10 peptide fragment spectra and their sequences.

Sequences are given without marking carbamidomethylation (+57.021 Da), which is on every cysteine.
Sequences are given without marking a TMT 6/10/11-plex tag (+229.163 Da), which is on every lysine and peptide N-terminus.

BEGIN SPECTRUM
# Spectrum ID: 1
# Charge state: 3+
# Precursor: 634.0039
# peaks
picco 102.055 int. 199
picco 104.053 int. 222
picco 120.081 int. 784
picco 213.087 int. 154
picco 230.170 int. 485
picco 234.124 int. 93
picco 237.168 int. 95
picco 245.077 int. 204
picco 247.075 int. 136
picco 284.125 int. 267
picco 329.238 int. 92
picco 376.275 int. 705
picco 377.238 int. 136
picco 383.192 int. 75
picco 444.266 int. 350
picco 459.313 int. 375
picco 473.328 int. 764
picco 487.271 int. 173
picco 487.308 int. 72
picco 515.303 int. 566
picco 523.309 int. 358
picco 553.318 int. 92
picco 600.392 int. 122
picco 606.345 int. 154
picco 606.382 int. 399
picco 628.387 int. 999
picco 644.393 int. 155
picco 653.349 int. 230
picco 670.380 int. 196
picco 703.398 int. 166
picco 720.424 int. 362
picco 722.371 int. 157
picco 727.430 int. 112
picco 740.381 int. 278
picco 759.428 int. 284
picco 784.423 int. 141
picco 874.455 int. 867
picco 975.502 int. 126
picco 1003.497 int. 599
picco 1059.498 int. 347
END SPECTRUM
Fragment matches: 376.28 [y1], 523.31 [y2], 670.38 [y3], 784.42 [y4], 329.24 [b1], 444.27 [b2], 515.30 [b3], 628.39 [b4], 759.43 [b5], 874.46 [b6], 1003.50 [b7], 459.31 [y2-CH4SO], 606.38 [y3-CH4SO], 653.35 [y3-NH3], 720.42 [y4-CH4SO], 487.31 [a3], 600.39 [a4], 975.50 [a7], 245.08 [DE internal], 247.08 [MD internal], 102.06 [Imm-E], 104.05 [Imm-M], 120.08 [Imm-F], 230.17 [whole tag]
Call: VDALMDEINFM[Oxidation]K
Assignment confidence: firm, 99%
Matched intensity: 73%
Protein: Keratin, type II cytoskeletal 5 (KRT5, P13647)
Protein positions: 293-304
Protein's organism: Homo sapiens

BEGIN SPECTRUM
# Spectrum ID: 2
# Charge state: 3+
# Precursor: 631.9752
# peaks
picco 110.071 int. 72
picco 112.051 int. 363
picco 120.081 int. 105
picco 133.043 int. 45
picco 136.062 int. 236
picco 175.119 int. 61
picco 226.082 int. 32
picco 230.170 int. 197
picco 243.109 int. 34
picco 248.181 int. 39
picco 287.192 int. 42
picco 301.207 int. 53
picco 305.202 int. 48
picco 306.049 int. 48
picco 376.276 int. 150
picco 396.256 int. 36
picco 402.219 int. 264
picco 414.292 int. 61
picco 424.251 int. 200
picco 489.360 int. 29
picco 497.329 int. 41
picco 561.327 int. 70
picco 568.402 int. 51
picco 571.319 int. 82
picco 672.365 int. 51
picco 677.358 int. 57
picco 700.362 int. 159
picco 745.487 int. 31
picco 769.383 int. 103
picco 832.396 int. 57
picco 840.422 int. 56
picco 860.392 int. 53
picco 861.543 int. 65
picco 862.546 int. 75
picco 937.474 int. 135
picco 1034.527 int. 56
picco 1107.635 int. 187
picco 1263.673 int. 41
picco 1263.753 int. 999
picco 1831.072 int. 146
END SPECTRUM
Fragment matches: 175.12 [y1], 677.36 [y6], 840.42 [y7], 937.47 [y8], 1034.53 [y9], 287.19 [b1], 424.25 [b2], 571.32 [b3], 700.36 [b4], 860.39 [b5], 396.26 [a2], 672.37 [a4], 832.40 [a5], 110.07 [Imm-H], 120.08 [Imm-F], 133.04 [Imm-C(cam)], 230.17 [whole tag]
Call: GHFECPPYNSSTIR
Assignment confidence: firm, 99%
Matched intensity: 32%
Protein: Lariat debranching enzyme (DBR1, Q9UK59)
Protein positions: 135-148
Protein's organism: Homo sapiens

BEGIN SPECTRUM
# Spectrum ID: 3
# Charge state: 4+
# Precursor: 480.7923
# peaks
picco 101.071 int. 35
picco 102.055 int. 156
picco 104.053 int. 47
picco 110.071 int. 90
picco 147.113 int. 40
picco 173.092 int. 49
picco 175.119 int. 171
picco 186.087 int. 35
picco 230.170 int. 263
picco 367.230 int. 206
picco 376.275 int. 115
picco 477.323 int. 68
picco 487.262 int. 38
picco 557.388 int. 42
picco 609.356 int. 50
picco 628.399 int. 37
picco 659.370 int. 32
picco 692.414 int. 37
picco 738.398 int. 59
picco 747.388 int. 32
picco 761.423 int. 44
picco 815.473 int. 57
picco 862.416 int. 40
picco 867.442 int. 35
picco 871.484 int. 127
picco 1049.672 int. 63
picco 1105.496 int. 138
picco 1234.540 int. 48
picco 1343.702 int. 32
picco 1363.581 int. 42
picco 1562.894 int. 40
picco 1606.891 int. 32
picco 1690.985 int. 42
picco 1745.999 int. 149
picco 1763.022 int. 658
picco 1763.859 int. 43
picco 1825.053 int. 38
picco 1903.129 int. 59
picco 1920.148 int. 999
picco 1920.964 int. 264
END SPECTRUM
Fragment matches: 376.28 [y1], 477.32 [y2], 692.41 [y4], 1049.67 [y5], 628.40 [b3], 871.48 [b5], 1920.15 [precursor], 101.07 [Imm-Q], 102.06 [Imm-E], 230.17 [whole tag]
Call: RLEQDKSQTK
Assignment confidence: good, 90%
Matched intensity: 42%
Protein: E3 ubiquitin-protein ligase TRIP12 (TRIP12, Q14669)
Protein positions: 1761-1770
Protein's organism: Homo sapiens

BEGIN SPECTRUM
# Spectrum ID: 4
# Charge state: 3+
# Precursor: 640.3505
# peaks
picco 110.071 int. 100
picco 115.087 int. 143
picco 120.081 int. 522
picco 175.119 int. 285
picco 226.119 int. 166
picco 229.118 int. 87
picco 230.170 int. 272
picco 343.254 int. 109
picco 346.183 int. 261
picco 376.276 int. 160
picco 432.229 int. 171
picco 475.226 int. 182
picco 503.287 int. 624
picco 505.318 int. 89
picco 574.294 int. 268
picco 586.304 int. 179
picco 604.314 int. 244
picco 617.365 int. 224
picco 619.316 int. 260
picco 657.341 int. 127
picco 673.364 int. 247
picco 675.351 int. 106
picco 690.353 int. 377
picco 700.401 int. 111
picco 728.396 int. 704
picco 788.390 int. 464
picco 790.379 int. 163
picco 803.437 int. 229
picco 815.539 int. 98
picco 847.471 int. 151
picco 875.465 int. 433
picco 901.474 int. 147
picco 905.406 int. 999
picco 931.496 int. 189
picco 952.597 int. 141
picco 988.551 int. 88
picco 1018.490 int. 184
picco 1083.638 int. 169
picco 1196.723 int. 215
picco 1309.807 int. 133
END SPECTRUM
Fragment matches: 175.12 [y1], 619.32 [y6], 690.35 [y7], 803.44 [y8], 931.50 [y9], 343.25 [b1], 503.29 [b2], 728.40 [b4], 875.47 [b5], 988.55 [b6], 700.40 [a4], 847.47 [a5], 120.08 [Imm-F], 230.17 [whole tag]
Call: LCPQFLQLASANTAR
Assignment confidence: firm, 99%
Matched intensity: 44%
Protein: STAM-binding protein (STAMBP, O95630)
Protein positions: 263-277
Protein's organism: Homo sapiens

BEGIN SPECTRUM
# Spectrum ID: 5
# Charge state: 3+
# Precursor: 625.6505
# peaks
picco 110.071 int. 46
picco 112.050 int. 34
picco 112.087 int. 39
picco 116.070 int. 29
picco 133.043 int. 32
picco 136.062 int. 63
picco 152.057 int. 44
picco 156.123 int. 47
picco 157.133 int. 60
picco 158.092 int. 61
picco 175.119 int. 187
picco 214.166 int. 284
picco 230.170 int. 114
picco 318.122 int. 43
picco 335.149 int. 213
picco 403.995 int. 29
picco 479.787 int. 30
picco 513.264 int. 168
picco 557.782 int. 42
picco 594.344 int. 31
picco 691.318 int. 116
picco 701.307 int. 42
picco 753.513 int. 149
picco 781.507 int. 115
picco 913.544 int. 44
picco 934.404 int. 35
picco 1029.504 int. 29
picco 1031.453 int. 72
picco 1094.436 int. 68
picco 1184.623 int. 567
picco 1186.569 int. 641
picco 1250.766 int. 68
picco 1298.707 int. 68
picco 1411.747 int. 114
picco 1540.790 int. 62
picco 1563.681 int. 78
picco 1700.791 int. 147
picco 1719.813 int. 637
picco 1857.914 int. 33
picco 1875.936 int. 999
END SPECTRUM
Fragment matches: 175.12 [y1], 335.15 [y2], 691.32 [y5], 934.40 [y7], 1094.44 [y8], 781.51 [b3], 1184.62 [b6], 1411.75 [b8], 1540.79 [b9], 158.09 [y1-NH3], 318.12 [y2-NH3], 753.51 [a3], 110.07 [Imm-H], 112.09 [Imm-R-NH3], 133.04 [Imm-C(cam)], 230.17 [whole tag]
Call: KGHCQDINECR
Assignment confidence: firm, 99%
Matched intensity: 35%
Protein: Latent-transforming growth factor beta-binding protein 2 (LTBP2, Q14767)
Protein positions: 965-975
Protein's organism: Homo sapiens

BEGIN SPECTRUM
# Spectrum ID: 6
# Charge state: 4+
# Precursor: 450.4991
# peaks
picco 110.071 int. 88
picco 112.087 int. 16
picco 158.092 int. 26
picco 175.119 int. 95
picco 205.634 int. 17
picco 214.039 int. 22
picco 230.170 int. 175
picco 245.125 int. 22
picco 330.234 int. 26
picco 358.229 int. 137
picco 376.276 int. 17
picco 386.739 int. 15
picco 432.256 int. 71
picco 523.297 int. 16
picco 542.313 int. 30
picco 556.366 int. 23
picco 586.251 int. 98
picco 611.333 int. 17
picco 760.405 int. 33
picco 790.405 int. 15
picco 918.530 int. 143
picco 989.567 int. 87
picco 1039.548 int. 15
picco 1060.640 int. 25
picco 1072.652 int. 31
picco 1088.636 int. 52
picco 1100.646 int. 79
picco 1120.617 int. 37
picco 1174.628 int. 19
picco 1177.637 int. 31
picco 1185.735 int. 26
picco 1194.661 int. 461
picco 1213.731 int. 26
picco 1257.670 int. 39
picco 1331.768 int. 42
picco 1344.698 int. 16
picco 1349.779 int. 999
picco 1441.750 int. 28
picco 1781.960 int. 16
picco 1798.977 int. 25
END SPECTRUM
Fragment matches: 175.12 [y1], 586.25 [y4], 1257.67 [y8], 1344.70 [y9], 1441.75 [y10], 358.23 [b1], 542.31 [b3], 1100.65 [b6], 1213.73 [b7], 158.09 [y1-NH3], 611.33 [b4-H2O], 330.23 [a1], 1072.65 [a6], 1185.74 [a7], 1798.98 [precursor], 110.07 [Imm-H], 112.09 [Imm-R-NH3], 230.17 [whole tag]
Call: QPSSNKLHNCR
Assignment confidence: firm, 99%
Matched intensity: 31%
Protein: Mitochondrial amidoxime reducing component 2 (MTARC2, Q969Z3)
Protein positions: 139-149
Protein's organism: Homo sapiens

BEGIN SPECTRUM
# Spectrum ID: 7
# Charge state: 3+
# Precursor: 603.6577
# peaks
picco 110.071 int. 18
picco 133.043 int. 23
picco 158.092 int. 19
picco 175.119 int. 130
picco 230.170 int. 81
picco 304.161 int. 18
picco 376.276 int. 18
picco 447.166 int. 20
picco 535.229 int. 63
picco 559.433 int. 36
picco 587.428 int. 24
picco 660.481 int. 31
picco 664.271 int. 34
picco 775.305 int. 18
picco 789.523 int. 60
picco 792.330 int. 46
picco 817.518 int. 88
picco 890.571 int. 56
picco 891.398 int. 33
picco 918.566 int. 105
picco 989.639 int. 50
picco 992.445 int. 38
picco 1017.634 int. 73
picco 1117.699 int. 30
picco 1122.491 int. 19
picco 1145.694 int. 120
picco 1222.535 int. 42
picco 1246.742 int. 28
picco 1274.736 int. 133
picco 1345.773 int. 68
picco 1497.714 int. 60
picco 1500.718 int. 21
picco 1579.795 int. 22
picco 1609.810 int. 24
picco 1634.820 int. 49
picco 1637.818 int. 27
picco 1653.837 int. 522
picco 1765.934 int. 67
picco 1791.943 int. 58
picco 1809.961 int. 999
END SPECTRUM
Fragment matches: 175.12 [y1], 304.16 [y2], 535.23 [y4], 664.27 [y5], 792.33 [y6], 891.40 [y7], 992.45 [y8], 1222.54 [y10], 587.43 [b1], 817.52 [b3], 918.57 [b4], 1017.63 [b5], 1145.69 [b6], 1274.74 [b7], 1345.77 [b8], 158.09 [y1-NH3], 447.17 [y3-NH3], 775.31 [y6-NH3], 559.43 [a1], 660.48 [a2], 789.52 [a3], 890.57 [a4], 989.64 [a5], 1117.70 [a6], 1246.74 [a7], 133.04 [Imm-C(cam)], 230.17 [whole tag]
Call: KTETVQEACER
Assignment confidence: firm, 99%
Matched intensity: 43%
Protein: DNA fragmentation factor subunit alpha (DFFA, O00273)
Protein positions: 281-291
Protein's organism: Homo sapiens

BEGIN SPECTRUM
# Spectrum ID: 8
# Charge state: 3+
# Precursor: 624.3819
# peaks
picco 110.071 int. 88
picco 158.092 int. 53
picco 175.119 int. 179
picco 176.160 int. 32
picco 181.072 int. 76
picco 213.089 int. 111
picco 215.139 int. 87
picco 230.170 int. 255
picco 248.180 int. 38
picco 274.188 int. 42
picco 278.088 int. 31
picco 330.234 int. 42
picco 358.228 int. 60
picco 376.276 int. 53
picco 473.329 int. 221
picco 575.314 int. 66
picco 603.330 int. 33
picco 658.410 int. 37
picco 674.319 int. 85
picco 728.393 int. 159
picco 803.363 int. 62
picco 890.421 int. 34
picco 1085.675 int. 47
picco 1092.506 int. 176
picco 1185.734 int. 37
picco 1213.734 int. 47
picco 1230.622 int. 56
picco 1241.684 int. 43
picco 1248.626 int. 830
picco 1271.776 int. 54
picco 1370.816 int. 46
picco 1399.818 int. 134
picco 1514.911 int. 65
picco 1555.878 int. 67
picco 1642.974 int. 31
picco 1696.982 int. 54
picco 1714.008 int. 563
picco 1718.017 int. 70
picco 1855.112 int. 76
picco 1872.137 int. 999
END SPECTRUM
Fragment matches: 376.28 [y1], 473.33 [y2], 658.41 [y4], 1271.78 [y7], 358.23 [b1], 1085.68 [b5], 1213.73 [b6], 330.23 [a1], 1185.73 [a6], 230.17 [whole tag]
Call: QLEKQQGQPK
Assignment confidence: good, 90%
Matched intensity: 16%
Protein: Involucrin (IVL, P07476)
Protein positions: 375-384
Protein's organism: Homo sapiens

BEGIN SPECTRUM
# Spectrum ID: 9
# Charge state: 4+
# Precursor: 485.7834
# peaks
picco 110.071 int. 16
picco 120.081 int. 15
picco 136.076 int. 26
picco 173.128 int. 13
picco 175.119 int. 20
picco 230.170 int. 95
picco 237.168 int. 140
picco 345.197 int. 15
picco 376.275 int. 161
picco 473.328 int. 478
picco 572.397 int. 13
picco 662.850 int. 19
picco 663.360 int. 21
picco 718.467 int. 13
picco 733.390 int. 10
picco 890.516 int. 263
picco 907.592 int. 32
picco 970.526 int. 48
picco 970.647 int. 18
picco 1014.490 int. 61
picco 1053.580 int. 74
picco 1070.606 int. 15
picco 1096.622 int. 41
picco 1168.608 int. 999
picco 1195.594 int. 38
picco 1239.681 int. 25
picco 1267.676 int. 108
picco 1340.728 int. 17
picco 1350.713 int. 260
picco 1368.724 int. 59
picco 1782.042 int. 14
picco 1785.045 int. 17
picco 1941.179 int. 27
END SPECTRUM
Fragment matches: 376.28 [y1], 473.33 [y2], 237.17 [y2++], 572.40 [y3], 718.47 [b2], 890.52 [b4], 1053.58 [b5], 1168.61 [b6], 1267.68 [b7], 1368.72 [b8], 1350.71 [b8-H2O], 1239.68 [a7], 1340.73 [a8], 136.08 [Imm-Y], 230.17 [whole tag]
Call: MKGDYDVTVPK
Assignment confidence: firm, 99%
Matched intensity: 86%
Protein: Neuroblast differentiation-associated protein AHNAK (AHNAK, Q09666)
Protein positions: 1465-1475
Protein's organism: Homo sapiens

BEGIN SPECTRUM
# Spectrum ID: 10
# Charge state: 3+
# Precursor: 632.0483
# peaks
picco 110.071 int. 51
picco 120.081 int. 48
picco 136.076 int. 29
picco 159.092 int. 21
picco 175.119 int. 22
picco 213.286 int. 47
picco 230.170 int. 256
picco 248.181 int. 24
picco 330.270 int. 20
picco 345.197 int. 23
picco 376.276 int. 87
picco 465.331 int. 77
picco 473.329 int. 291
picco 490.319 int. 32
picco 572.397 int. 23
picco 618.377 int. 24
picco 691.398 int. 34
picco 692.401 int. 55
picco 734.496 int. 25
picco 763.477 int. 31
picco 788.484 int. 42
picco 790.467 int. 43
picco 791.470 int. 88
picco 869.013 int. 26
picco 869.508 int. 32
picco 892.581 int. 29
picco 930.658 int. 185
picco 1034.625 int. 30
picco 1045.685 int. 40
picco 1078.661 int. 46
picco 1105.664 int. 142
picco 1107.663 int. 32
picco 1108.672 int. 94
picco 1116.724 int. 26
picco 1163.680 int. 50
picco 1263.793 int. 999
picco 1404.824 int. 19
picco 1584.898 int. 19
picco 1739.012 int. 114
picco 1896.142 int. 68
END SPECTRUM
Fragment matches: 376.28 [y1], 490.32 [y2], 618.38 [y3], 788.48 [y5], 734.50 [b2], 1163.68 [b5], 1404.82 [b7], 892.58 [a3], 120.08 [Imm-F], 159.09 [Imm-W], 230.17 [whole tag]
Call: FKWWGLQNK
Assignment confidence: good, 90%
Matched intensity: 19%
Protein: Phosphatidylinositol transfer protein alpha isoform (PITPNA, Q00169)
Protein positions: 200-208
Protein's organism: Homo sapiens

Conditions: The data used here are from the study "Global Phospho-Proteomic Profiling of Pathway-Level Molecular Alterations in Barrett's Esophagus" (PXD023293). Sample: Homo sapiens. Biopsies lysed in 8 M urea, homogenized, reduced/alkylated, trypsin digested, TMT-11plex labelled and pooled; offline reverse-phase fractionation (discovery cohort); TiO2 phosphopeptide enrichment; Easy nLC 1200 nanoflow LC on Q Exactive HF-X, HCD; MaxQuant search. Proteins were cut into peptides with trypsin. The data come from Q Exactive HF-X. The peak lists were processed by MaxQuant, which moves fragments of known charge to their 1+ m/z.